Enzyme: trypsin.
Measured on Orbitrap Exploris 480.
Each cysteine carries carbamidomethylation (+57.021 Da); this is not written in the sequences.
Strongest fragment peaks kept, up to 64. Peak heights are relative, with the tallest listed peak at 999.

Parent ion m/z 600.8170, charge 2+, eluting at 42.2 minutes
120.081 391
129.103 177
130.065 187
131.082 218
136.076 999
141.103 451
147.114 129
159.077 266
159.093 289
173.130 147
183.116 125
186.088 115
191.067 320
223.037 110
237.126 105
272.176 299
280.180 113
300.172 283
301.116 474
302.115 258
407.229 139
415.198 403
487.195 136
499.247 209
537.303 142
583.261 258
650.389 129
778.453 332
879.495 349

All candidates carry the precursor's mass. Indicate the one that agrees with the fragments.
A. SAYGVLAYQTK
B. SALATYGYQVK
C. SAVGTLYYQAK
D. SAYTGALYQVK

Option: D; peptide: SAYTGALYQVK.

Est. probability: 99%
What each peak is:
- 147.11: y(1)
- 537.30: y(4)
- 650.39: y(5)
- 778.45: y(7)
- 879.50: y(8)
- 159.08: b(2)
- 129.10: y(1)-H2O
- 131.08: a(2)
- 136.08: Y immonium